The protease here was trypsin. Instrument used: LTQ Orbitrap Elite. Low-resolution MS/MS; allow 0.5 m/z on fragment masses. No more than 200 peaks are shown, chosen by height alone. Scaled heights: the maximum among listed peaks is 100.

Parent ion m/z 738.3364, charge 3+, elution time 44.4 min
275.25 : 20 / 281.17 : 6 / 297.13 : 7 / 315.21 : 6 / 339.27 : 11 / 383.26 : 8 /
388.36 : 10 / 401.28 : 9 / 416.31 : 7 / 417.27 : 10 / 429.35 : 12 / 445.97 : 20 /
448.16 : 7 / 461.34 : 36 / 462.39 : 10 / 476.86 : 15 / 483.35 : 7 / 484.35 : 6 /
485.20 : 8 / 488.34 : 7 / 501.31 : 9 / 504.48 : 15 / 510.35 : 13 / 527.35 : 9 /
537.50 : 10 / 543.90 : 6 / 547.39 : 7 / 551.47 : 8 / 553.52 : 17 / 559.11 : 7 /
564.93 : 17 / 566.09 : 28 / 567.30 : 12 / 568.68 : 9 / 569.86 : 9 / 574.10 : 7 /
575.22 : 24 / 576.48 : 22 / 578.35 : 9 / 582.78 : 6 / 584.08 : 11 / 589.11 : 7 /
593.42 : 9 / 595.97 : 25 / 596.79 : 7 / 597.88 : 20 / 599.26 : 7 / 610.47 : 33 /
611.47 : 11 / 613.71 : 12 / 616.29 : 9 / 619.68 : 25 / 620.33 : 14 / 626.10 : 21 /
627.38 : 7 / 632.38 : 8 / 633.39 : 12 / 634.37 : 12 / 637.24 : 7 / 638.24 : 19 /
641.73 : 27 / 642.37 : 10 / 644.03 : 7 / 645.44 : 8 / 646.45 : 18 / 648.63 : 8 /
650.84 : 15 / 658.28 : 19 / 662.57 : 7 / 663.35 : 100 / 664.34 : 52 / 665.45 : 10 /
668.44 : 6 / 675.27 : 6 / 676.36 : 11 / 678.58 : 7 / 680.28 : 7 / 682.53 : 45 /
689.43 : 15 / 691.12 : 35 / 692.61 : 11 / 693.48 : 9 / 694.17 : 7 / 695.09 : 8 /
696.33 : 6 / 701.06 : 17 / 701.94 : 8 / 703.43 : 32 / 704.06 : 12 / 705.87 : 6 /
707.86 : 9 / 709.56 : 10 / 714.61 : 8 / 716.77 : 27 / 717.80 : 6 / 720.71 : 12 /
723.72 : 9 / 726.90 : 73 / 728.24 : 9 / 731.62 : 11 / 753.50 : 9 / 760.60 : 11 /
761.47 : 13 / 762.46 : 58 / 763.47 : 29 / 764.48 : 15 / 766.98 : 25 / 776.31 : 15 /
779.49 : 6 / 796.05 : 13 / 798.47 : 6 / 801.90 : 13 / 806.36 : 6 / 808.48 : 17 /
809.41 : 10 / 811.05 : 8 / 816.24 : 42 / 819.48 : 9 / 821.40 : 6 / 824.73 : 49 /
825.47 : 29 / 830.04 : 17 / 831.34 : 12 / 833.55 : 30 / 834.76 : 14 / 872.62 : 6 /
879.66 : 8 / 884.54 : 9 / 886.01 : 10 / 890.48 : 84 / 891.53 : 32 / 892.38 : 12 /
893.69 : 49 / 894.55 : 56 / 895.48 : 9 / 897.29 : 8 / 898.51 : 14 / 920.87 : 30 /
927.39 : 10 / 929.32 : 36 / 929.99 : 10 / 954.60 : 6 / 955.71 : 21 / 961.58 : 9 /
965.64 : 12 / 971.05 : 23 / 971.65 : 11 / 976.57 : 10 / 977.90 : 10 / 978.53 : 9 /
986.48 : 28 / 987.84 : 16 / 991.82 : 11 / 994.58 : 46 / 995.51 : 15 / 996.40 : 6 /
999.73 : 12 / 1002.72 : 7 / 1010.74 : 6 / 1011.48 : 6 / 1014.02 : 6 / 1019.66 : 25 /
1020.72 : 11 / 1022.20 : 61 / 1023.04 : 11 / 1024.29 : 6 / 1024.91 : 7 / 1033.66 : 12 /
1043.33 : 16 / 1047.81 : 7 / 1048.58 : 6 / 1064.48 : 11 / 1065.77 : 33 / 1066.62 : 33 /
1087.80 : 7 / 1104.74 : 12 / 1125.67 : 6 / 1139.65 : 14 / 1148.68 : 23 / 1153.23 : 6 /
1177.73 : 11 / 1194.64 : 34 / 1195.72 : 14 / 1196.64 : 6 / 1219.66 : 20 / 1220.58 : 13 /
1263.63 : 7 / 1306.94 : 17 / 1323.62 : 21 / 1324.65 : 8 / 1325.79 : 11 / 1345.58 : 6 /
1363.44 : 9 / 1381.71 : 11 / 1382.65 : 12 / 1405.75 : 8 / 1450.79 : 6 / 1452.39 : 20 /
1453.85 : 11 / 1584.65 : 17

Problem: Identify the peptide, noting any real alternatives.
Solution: GIADAHQDGEAEEGAVSDGEKK
Chance of being right: 0.99

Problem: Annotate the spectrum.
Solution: 275.25 y2; 461.34 y4; 576.48 y5; 663.35 y6; 762.46 y7; 833.55 y8; 890.48 y9; 1019.66 y10; 1148.68 y11; 1219.66 y12; 610.47 y12(2+); 1405.75 y14; 703.43 y14(2+); 824.73 y16(2+); 893.69 y17(2+); 929.32 y18(2+); 986.48 y19(2+); 1022.20 y20(2+); 808.48 b8; 994.58 b10; 1065.77 b11; 1194.64 b12; 597.88 b12(2+); 1323.62 b13; 662.57 b13(2+); 691.12 b14(2+); 819.48 b17(2+); 645.44 y6-H2O; 872.62 y9-H2O; 339.27 b4-H2O; 547.39 b6-H2O; 462.39 y4 isotope; 664.34 y6 isotope; 763.47 y7 isotope; 809.41 b8 isotope; 891.53 y9 isotope; 995.51 b10 isotope; 1020.72 y10 isotope; 1195.72 b12 isotope; 1220.58 y12 isotope; 1324.65 b13 isotope